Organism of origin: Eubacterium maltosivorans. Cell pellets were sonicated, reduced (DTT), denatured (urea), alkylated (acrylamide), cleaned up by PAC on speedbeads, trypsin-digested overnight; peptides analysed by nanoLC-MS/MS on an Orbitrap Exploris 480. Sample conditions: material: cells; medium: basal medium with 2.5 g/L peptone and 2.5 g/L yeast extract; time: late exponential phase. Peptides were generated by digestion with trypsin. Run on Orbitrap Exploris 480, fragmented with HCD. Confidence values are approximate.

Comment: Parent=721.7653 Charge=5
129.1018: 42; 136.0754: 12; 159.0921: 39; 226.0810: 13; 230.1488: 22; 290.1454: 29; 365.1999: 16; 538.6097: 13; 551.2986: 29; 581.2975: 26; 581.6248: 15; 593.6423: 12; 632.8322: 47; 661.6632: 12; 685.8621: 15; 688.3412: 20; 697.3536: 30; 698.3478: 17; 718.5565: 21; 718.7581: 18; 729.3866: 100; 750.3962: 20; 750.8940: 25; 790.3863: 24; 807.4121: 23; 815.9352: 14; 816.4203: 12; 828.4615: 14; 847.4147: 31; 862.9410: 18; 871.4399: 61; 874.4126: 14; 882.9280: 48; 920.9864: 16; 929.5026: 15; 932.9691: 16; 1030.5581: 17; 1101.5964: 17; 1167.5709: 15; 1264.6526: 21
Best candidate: TKALEMKPLETQENQVANWEYATTVPVKDDR, 99%
Modified residues: none
Formula: C157H250N42O53S
Monoisotopic mass: 3603.7879 Da
Precursor mass error: +0.6 ppm
Backbone bonds with an ion: 16 of 30
Precursor neutral mass: 3603.790 Da
Order taken from the database: T1-K2, A3-Q12, P26-D29, D30-R31
Labelled peaks: y6 729.3866 | b15²⁺ 871.4399 | y15²⁺ 882.9280 | y11²⁺ 632.8322 | imm W 159.0921 | y14²⁺ 847.4147 | y12²⁺ 697.3536 | y2 290.1454 | y10²⁺ 551.2986 | b15³⁺ 581.2975 | b13²⁺ M+1 750.8940 | y13²⁺ 790.3863 | b14²⁺ 807.4121 | b2 230.1488 | y11 1264.6526 | y12-H2O²⁺ 688.3412 | b13²⁺ 750.3962 | b15-NH3²⁺ 862.9410 | y9 1030.5581 | y10 1101.5964 | b16²⁺ 920.9864 | y6²⁺ 365.1999 | y8 929.5026 | b12²⁺ 685.8621 | y15-NH3²⁺ 874.4126 | y7 828.4615 | b14³⁺ 538.6097 | imm Y 136.0754